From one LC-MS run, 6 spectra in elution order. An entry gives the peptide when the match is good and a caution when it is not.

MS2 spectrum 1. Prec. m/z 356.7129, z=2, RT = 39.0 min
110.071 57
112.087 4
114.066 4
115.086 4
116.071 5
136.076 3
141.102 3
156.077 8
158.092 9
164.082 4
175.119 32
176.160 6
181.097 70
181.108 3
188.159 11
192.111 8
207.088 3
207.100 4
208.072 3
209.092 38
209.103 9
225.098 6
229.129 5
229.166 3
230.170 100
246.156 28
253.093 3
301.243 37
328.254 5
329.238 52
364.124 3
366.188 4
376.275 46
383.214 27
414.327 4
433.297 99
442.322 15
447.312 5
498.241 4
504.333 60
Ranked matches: no peptide assigned

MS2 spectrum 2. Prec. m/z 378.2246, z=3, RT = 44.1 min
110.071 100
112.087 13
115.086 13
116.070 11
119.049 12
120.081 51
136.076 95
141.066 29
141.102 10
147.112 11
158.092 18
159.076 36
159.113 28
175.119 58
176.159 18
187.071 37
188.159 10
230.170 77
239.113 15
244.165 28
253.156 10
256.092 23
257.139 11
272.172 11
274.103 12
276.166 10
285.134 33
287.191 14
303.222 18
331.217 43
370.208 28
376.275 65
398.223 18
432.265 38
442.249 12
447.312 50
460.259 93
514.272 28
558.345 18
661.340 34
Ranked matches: no confident match

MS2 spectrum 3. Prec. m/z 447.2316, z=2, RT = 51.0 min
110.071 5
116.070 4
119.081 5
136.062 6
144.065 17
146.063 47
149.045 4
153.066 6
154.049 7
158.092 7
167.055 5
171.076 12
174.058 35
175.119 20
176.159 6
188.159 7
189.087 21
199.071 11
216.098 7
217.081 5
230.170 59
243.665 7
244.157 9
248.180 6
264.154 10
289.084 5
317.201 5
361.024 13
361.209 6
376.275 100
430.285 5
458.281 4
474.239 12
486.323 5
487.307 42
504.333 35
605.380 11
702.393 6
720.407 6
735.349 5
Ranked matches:
* (ac)-MDLLFGR (prob. 25%)
* (ac)-MDIIFGR (prob. 5%)
* something unlisted (prob. 70%)
Leucine and isoleucine cannot be told apart here.
Fragment matches for the leading candidate: {"y1": 175.119, "y5": 605.380, "y6": 720.407, "b1": 174.058, "b2": 289.084, "y1-NH3": 158.092, "y6-H2O": 702.393, "a1": 146.063}

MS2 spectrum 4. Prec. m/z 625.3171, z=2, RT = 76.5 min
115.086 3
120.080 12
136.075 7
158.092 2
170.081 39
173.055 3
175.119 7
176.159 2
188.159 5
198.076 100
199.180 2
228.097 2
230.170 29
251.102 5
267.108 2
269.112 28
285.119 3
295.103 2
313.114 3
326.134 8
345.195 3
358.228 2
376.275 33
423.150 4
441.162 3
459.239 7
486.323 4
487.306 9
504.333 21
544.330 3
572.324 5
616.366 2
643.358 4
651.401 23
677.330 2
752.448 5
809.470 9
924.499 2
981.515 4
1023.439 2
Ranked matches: no reliable match

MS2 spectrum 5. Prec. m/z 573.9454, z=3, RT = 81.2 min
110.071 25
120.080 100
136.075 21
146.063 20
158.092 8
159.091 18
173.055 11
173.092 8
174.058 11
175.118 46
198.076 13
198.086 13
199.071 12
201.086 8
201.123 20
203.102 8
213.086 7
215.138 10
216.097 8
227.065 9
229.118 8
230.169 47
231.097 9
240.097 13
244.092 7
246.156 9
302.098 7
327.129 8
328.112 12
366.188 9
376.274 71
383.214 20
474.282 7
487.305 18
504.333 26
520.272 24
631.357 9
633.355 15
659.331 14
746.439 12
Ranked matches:
* (ac)-MNTEAEQQLLHHAR (prob. 95%)
Chemical formula: C71H114N24O24S
Error: -0.9 ppm
Fragment matches: {"y1": 175.118, "y2": 246.156, "y3": 383.214, "y4": 520.272, "y5": 633.355, "y6": 746.439, "b1": 174.058, "y1-NH3": 158.092, "y3-NH3": 366.188, "a1": 146.063, "Imm-H": 110.071}

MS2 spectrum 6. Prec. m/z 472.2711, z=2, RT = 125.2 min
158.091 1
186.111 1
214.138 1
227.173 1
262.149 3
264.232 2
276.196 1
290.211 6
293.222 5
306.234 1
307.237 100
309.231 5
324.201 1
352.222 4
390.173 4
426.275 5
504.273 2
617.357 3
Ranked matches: no confident match

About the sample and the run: Origin (species): Homo sapiens. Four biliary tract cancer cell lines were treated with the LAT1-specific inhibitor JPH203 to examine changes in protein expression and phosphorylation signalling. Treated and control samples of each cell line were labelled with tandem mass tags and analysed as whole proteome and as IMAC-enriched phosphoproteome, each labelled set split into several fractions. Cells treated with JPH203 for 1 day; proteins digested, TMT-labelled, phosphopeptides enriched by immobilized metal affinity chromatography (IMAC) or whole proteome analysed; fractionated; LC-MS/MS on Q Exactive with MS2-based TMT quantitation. Peptides were produced with trypsin as the protease. The data come from Q Exactive.